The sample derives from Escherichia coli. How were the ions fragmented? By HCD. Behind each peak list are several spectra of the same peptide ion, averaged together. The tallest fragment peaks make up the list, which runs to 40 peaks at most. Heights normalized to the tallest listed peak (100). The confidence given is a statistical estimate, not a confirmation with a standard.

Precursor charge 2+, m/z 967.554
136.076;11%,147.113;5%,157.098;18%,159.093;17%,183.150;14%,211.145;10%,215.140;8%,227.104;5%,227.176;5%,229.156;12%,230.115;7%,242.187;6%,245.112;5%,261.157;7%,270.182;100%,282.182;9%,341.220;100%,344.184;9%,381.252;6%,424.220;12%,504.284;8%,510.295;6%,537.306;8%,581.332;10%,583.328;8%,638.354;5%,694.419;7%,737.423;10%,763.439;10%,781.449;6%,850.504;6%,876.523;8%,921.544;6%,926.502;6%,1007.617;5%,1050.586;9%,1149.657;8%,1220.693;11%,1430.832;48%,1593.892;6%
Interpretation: (carb)-LIAYPIAVEALSLIYNK
Assignment confidence: almost certain, 99%
Other candidates: none in contention
Formula: C92H148N20O25
Calculated mass: 1933.0925 Da
Explained intensity: 80%
Residues the ladder does not order: P5-I6, S12-L13
Peak assignments: immonium Y 136.076; y1 147.113; b1 157.098; int. PI-CO 183.150; int. PI 211.145; int. LI 227.176; a2 242.187; y2 261.157; b2 270.182; int. PIA 282.182; b3 341.220; int. PIAV 381.252; y3 424.220; b4 504.284; int. PIAVE 510.295; y4 537.306; int. PIAVEA 581.332; b5-H2O 583.328; y6 737.423; y7 850.504; y8 921.544; y9 1050.586; y10 1149.657; y11 1220.693; y13 1430.832; y14 1593.892